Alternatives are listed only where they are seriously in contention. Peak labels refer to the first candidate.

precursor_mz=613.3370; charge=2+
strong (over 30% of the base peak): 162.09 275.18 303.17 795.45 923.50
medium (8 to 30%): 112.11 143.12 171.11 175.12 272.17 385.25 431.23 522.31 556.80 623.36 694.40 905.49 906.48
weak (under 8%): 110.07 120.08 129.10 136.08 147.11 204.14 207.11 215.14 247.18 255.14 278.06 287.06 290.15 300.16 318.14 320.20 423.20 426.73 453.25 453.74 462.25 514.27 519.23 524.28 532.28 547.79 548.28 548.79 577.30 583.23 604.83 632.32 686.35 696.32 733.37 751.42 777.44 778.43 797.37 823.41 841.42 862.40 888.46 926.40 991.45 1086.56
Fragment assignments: 110.07 [imm H], 112.11 [a1], 136.08 [imm Y], 175.12 [y1], 255.14 [y2-NH3], 272.17 [y2], 275.18 [a2], 303.17 [b2], 385.25 [y3], 431.23 [b3], 453.25 [y8-H2O²⁺], 453.74 [y8-NH3²⁺], 462.25 [y8²⁺], 514.27 [b4-H2O], 522.31 [y4], 532.28 [b4], 623.36 [y5], 686.35 [b6-H2O], 694.40 [y6], 777.44 [y7-H2O], 795.45 [y7], 823.41 [b7-H2O], 841.42 [b7], 905.49 [y8-H2O], 906.48 [y8-NH3], 923.50 [y8], 1086.56 [y9]
Match: (+26.02)-IYQTATHLPR, probability 65%

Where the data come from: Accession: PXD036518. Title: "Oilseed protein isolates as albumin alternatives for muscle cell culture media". Sample conditions: organism: Brassica napus; material: rapeseed protein isolate; extract: alkaline extraction, acid precipitation, soluble at pH 7.2, ultrafiltration 3 kDa. Digestion: trypsin. Recorded with HCD fragmentation (instrument: Orbitrap Exploris 480).